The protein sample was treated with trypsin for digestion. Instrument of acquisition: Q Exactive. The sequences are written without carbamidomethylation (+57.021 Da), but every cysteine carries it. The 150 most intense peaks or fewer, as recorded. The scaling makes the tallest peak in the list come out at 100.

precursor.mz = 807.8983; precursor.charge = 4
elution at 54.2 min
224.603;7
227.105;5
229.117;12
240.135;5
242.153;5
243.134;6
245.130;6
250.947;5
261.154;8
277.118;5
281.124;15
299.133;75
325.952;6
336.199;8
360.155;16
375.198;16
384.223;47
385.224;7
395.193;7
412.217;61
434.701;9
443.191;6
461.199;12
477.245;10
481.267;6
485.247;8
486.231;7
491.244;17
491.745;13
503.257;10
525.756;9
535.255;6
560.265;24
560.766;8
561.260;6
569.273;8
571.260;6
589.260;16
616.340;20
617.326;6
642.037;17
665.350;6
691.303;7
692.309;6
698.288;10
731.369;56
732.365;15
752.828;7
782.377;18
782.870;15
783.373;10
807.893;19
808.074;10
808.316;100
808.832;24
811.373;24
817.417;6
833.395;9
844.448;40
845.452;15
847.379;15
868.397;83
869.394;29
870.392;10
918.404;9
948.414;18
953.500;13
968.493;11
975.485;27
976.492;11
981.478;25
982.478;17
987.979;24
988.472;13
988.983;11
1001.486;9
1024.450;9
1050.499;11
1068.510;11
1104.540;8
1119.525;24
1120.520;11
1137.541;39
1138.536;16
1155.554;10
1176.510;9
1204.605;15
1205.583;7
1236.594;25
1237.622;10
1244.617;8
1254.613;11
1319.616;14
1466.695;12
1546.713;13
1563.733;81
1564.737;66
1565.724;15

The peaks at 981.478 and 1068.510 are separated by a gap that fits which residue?
Observed 87.032, residue mass 87.032, matched to serine (S).

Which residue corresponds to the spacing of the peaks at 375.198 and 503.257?
Between the peaks lies a gap of 128.059, matching glutamine (Q), for which the residue mass is 128.059.

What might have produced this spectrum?
VVHCSDLGLSSVPSNIPFDTQMIDLQNNK
Conf.: 0.99

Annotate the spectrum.
868.397 = b8 | 1563.733 = y13 | 299.133 = int PSN | 1564.737 = y13 iso1 | 412.217 = int PSNI | 731.369 = y6 | 844.448 = y7 | 1137.541 = b11-H2O | 869.394 = b8 iso1 | 975.485 = y8 | 981.478 = b9 | 1236.594 = b12-H2O | 811.373 = b7 | 987.979 = y17(2+) | 616.340 = y5 | 807.893 = p(4+) | 782.377 = y13(2+) | 491.244 = b9(2+) | 982.478 = b9 iso1 | 375.198 = y3 | 360.155 = int PFD | 589.260 = int PFDTQ | 1138.536 = b11-H2O iso1 | 281.124 = int PSN-H2O | 845.452 = y7 iso1 | 1204.605 = y10 | 1319.616 = y11 | 491.745 = b9(2+) iso1 | 1546.713 = y13-NH3 | 988.472 = y17(2+) iso1 | 461.199 = int PFDT | 229.117 = int DL | 1466.695 = y12 | 1068.510 = b10 | 976.492 = y8 iso1 | 1254.613 = b12 | 1050.499 = b10-H2O | 503.257 = y4 | 870.392 = b8 iso2 | 698.288 = b6 | 1155.554 = b11 | 434.701 = b8(2+) | 525.756 = b10-H2O(2+) | 261.154 = y2 | 485.247 = y4-H2O | 336.199 = b3 | 569.273 = b11-H2O(2+) | 486.231 = y4-NH3 | 245.130 = int PF

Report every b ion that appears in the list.
b3, b6, b7, b8, b9, b10, b11 and b12.

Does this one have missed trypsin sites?
No.

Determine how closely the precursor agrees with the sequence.
Computed m/z 807.8971, giving +1.5 ppm error.

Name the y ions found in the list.
y2, y3, y4, y5, y6, y7, y8, y10, y11, y12, y13 and y17.